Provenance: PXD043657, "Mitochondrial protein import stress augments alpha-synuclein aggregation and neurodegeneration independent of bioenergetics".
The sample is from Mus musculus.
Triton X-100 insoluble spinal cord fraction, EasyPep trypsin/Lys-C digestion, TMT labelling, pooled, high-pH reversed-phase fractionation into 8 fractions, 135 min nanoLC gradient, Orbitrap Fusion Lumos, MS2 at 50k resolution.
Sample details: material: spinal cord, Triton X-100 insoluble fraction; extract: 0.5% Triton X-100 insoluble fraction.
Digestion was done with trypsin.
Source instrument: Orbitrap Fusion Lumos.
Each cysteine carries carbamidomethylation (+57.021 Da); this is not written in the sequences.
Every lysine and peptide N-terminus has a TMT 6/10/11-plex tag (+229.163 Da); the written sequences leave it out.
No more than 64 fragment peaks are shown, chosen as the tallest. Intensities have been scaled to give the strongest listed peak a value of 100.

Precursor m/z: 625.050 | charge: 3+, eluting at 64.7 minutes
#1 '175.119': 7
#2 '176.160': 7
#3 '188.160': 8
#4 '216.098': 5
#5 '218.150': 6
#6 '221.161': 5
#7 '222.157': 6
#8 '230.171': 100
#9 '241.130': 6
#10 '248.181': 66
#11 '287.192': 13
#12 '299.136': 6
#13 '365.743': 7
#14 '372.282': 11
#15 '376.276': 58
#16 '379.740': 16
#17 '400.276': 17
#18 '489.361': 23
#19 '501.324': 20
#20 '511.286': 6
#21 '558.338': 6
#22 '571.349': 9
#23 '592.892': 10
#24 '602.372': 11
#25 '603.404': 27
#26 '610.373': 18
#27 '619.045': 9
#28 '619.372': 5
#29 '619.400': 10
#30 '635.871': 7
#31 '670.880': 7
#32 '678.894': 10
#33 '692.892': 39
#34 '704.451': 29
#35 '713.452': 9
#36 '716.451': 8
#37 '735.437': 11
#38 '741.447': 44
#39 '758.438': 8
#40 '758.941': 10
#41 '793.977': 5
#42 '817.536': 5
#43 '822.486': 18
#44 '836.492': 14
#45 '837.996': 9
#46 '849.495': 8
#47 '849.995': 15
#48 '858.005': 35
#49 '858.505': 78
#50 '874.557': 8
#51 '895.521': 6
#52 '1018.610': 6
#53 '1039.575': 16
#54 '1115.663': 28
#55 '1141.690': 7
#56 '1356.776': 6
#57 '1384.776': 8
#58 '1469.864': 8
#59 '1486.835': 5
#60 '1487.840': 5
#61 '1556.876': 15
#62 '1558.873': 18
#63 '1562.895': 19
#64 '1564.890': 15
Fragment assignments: 216.098 (int(TN)), 230.171 (intact tag), 287.192 (b1+), 299.136 (int(PGSG)), 372.282 (a2+), 376.276 (y1+), 379.740 (b5++), 400.276 (b2+), 489.361 (y2+), 501.324 (b3+), 558.338 (y9++), 602.372 (b4+), 603.404 (y3+), 619.045 (precursor-H2O+++), 619.372 (precursor-NH3+++), 635.871 (b11++), 692.892 (b12++), 704.451 (y4+), 741.447 (b5-NH3+), 793.977 (y13++), 817.536 (y5+), 874.557 (y6+), 895.521 (b7-NH3+), 1018.610 (y8+), 1039.575 (b9-NH3+), 1115.663 (y9+), 1356.776 (a12+), 1384.776 (b12+)
Proposed peptide: GLTTRPGSGLTNIK, firm
Mods: only the fixed ones | Explained intensity: 52% | Bond coverage: 12 of 13 | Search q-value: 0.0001 | Protein's organism: Mus musculus | Neutral mass: 1872.128 Da | Stretches of unproven order: G7-S8